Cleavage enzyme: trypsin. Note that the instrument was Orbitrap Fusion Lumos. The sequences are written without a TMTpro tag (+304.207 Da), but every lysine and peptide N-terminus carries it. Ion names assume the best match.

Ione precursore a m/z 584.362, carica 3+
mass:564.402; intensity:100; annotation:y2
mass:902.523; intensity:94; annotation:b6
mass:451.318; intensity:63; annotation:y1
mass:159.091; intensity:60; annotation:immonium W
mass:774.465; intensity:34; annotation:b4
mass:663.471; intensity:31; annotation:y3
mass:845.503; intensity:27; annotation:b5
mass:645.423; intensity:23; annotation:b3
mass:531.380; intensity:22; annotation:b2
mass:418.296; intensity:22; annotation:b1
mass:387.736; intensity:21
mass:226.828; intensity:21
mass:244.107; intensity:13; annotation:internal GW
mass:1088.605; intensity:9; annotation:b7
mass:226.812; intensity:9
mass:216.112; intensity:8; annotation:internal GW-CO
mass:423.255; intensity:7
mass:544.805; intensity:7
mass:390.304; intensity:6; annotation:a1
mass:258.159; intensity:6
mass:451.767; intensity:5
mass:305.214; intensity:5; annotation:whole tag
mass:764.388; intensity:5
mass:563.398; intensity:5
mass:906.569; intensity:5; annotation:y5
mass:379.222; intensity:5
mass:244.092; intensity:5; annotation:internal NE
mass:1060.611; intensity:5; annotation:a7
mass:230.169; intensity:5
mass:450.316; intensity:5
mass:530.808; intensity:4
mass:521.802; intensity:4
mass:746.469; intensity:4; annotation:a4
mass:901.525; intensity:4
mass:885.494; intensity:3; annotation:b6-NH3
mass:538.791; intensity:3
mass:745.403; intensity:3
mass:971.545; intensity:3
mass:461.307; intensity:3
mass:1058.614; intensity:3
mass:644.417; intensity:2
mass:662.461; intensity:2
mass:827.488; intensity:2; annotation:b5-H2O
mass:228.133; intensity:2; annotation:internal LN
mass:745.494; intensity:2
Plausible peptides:
#1 LLNEAGWVLK	0.99
PTMs: only the fixed ones; Molecular formula: C70[13C]14H137N15[15N]4O20; Calculated monoisotopic mass: 1750.0638 Da; Share of listed intensity explained: 80%; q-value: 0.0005; Precursor neutral mass: 1750.064 Da